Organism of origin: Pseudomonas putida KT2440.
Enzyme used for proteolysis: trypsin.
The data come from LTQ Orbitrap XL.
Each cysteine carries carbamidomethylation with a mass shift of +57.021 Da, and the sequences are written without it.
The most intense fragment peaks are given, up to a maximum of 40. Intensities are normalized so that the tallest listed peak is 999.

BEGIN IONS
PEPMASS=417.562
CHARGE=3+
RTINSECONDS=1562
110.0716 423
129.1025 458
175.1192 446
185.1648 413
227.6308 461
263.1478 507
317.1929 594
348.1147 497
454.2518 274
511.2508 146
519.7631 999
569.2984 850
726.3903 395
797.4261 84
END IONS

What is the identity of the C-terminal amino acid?
Arginine, R.

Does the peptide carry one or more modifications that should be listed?
No, none.

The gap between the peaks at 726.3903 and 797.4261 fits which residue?
A gap of 71.0358 fits alanine (A), residue mass 71.0371.

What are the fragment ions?
110.0716 [imm. H]; 175.1192 [y1]; 185.1648 [a2]; 227.6308 [y4++]; 263.1478 [y5++]; 317.1929 [y3]; 454.2518 [y4]; 511.2508 [y9-NH3++]; 519.7631 [y9++]; 569.2984 [y10++]; 726.3903 [b6]; 797.4261 [b7]

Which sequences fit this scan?
LVNRQDAHAAR (0.99)

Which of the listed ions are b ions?
b6 and b7.

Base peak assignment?
m/z 519.7631 is identified as y9++, representing the last 9 residues (NRQDAHAAR), charge 2+.

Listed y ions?
y1, y3, y4, y5, y9 and y10.